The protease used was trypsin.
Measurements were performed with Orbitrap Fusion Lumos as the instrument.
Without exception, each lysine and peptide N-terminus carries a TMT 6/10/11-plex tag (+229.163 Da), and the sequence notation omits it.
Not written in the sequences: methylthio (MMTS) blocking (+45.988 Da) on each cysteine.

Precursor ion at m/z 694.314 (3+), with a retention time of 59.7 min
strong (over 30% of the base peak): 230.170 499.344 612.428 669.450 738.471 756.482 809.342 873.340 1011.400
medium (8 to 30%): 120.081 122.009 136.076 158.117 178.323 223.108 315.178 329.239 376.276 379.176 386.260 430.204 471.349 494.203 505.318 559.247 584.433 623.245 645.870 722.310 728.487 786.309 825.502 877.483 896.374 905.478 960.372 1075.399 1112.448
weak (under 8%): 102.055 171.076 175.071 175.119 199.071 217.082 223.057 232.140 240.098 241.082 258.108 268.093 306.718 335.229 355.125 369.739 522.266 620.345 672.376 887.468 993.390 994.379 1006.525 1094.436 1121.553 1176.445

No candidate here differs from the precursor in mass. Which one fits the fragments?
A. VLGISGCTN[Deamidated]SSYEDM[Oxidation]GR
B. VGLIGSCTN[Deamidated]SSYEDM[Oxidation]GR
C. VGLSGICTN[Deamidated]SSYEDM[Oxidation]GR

Choice B, VGLIGSCTN[Deamidated]SSYEDM[Oxidation]GR.

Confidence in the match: very high, 99%
Explained peaks:
102.055,imm. E
136.076,imm. Y
175.071,int SS
175.119,y1
199.071,int TN[Deamidated]-H2O
217.082,int TN[Deamidated]
230.170,tag ion
232.140,y2
315.178,y3-CH4SO
329.239,b1
379.176,y3
386.260,b2
430.204,y4-CH4SO
471.349,a3
494.203,y4
499.344,b3
559.247,y5-CH4SO
584.433,a4
612.428,b4
623.245,y5
669.450,b5
722.310,y6-CH4SO
728.487,a6
738.471,b6-H2O
756.482,b6
786.309,y6
809.342,y7-CH4SO
873.340,y7
877.483,a7
887.468,b7-H2O
896.374,y8-CH4SO
905.478,b7
960.372,y8
1006.525,b8
1011.400,y9-CH4SO
1075.399,y9
1112.448,y10-CH4SO
1121.553,b9
1176.445,y10